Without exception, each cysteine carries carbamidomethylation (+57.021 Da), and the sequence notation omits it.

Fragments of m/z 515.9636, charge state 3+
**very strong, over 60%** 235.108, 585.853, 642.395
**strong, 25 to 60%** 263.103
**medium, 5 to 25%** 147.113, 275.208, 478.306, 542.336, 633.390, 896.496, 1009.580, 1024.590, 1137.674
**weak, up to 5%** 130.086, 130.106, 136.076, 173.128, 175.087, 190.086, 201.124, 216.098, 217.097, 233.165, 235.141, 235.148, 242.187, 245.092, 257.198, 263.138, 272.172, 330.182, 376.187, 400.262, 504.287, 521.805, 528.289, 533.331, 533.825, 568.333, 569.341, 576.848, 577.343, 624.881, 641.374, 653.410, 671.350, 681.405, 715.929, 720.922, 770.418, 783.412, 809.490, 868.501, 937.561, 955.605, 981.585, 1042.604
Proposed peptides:
1. DFLSQGVRPSALKK, near certain
Calculated monoisotopic mass: 1544.8675 Da | Precursor mass error: +1.0 ppm | Intensity explained: 80% | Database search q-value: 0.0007 | Observed mass: 1544.869 Da | Residues whose order the peaks leave open: G6-V7, R8-L12
Fragment ions:
ion	m/z
y1-NH3	130.09
y1	147.11
internal LS-CO	173.13
internal LS	201.12
internal SQ	216.10
a2	235.11
internal LK	242.19
b2-H2O	245.09
y2-H2O	257.20
b2	263.10
y2	275.21
b3	376.19
y7²⁺	400.26
y9²⁺	478.31
y10-H2O²⁺	533.33
y10-NH3²⁺	533.83
y10²⁺	542.34
y11-H2O²⁺	576.85
y11-NH3²⁺	577.34
y11²⁺	585.85
y12-H2O²⁺	633.39
y12²⁺	642.40
y13²⁺	715.93
y9	955.61

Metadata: Species: Arabidopsis thaliana. The digestion used trypsin. Mass spectrometer: Orbitrap Fusion Lumos. Fragmentation method: HCD.